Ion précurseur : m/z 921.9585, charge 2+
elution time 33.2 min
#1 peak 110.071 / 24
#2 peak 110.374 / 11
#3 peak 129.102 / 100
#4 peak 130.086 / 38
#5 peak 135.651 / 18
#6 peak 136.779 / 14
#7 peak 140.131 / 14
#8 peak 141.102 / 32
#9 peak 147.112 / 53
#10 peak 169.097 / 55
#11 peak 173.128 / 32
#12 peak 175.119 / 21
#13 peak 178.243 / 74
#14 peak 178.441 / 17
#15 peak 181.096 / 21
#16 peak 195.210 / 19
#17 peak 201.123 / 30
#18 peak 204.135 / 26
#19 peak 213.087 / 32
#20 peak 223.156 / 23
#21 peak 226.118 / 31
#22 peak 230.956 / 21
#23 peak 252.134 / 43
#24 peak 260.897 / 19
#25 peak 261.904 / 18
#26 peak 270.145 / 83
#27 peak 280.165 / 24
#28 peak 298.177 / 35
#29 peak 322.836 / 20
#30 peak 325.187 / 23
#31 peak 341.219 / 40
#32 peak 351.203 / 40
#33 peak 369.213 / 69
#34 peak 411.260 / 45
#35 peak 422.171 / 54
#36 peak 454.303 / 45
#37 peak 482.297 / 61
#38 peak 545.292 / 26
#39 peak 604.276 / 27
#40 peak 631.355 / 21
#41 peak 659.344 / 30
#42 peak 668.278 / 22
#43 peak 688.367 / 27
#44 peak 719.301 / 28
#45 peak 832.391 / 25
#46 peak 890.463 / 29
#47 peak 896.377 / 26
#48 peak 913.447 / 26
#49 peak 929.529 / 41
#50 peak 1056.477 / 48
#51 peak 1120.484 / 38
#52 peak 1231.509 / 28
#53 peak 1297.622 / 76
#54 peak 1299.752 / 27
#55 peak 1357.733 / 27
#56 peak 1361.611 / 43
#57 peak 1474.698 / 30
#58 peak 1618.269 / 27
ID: APTVILQSHIDM[Oxidation]VC[Carbamidomethyl]DK (confidence 99%)
Elemental formula: C78H131N21O26S2
Explained intensity: 68%
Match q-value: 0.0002
Order taken from the database: A1-P2, L6-Q7, S8-H9, I10-D11, M12-V13, C14-D15
Interpreted peaks:
110.071,H immonium
129.102,y1-H2O+
130.086,y1-NH3+
141.102,a2+
147.112,y1+
169.097,b2+
173.128,TV-CO internal
201.123,TV internal
252.134,b3-H2O+
270.145,b3+
280.165,PTV-H2O internal
298.177,PTV internal
341.219,a4+
351.203,b4-H2O+
369.213,b4+
411.260,PTVI internal
422.171,y3+
454.303,a5+
482.297,b5+
604.276,y5-CH4SO+
668.278,y5+
719.301,y6-CH4SO+
832.391,y7-CH4SO+
896.377,y7+
913.447,parent-NH3++
929.529,b9-H2O+
1056.477,y9-CH4SO+
1120.484,y9+
1231.509,y10-NH3+
1297.622,y11-CH4SO+
1361.611,y11+
1474.698,y12+

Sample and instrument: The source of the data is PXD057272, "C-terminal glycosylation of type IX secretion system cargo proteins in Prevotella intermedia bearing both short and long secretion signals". Source organism: Prevotella intermedia ATCC 25611 = DSM 20706. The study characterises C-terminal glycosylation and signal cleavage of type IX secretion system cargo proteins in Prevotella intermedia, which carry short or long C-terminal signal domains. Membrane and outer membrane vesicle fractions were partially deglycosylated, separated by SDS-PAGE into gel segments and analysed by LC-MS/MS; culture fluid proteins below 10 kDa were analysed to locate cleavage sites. Experimental condition: strain: ATCC 25611; medium: brain-heart infusion and tryptic soy broth with hemin, vitamin K and cysteine; time: 24 h growth. Enzyme used for proteolysis: trypsin. Spectra from Orbitrap Fusion Lumos.